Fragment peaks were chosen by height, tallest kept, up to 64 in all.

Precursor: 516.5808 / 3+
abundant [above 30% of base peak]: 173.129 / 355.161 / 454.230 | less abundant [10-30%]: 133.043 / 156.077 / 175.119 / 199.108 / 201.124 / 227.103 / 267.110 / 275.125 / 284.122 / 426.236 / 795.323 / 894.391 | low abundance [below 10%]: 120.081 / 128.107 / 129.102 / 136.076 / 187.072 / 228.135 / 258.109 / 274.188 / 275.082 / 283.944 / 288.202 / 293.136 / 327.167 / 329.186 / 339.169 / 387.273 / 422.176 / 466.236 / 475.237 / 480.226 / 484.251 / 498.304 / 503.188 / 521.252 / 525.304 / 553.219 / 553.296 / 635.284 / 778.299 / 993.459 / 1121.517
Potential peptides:
* SIPEGAVVC(cam)NVEHH - 0.99
Elemental formula: C65H102N20O22S | Monoisotopic mass: 1546.7198 Da | Mass error: +0.5 ppm | Intensity explained: 77% | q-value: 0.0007 | Source protein: Large ribosomal subunit protein uL2z (RPL8A, P46286) | Location: 106-119 | Organism: Arabidopsis thaliana | Neutral mass: 1546.721 Da | Order taken from the database: S1-I2, P3-E4, G5-A6
Peak labels: 133.043 is Imm-C(cam), 156.077 is y1+, 173.129 is a2+, 187.072 is internal EG, 199.108 is internal PE-CO, 201.124 is b2+, 227.103 is internal PE, 228.135 is internal GAV, 258.109 is internal EGA, 267.110 is internal EH, 275.082 is internal C(cam)N, 275.125 is y2-H2O+, 284.122 is internal PEG, 293.136 is y2+, 355.161 is internal PEGA, 422.176 is y3+, 454.230 is internal PEGAV, 521.252 is y4+, 553.296 is internal PEGAVV, 635.284 is y5+, 778.299 is y6-NH3+, 795.323 is y6+, 894.391 is y7+, 993.459 is y8+, 1121.517 is y10+

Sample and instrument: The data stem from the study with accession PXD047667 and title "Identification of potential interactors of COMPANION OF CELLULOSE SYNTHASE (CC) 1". Species: Arabidopsis thaliana. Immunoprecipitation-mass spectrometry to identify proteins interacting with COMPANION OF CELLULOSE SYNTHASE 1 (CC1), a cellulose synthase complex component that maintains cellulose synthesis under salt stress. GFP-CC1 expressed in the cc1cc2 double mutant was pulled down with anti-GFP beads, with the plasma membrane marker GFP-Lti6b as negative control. 10-day liquid-grown seedlings; microsomal fraction, GFP-Trap agarose immunoprecipitation, on-bead trypsin digestion, C18 desalting; LC-MS/MS on Q Exactive HF. Conditions of this sample: material: seedlings; time: 10 days growth; medium: liquid half-strength Murashige and Skoog with 1% sucrose; extract: microsomal fraction, anti-GFP immunoprecipitation. Digested with trypsin. Which instrument and fragmentation? Q Exactive HF and HCD.